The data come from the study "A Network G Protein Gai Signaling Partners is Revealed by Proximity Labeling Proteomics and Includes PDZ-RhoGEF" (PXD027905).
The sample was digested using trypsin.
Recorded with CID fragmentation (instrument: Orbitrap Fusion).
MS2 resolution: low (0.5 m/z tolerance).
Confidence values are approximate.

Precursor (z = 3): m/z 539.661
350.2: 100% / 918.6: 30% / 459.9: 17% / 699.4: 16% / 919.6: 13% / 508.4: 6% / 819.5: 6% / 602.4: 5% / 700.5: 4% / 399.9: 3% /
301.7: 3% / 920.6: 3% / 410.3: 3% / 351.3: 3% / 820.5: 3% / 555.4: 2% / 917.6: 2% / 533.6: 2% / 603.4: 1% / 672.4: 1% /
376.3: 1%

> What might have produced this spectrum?
  [+229.1629]-LETVFVPPEK[+229.1629] (prob. 99%)

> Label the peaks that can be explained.
y3^2+	301.7
y4^2+	350.2
y1	376.3
y5^2+	399.9
b5^2+	410.3
b6^2+	459.9
b7^2+	508.4
b3-H2O	555.4
y3	602.4
y3 isotope	603.4
b4	672.4
y4	699.4
y4 isotope	700.5
b5	819.5
b5 isotope	820.5
b6	918.6
b6 isotope	919.6

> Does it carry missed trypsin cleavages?
None were missed.

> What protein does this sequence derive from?
Uveal autoantigen with coiled-coil domains and ankyrin repeats (UACA, Q9BZF9), residues 799 to 808.

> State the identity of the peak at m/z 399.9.
Identity of m/z 399.9: y5^2+ - the last 5 residues (VPPEK), charge 2+.

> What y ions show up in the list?
y1, y3, y4 and y5.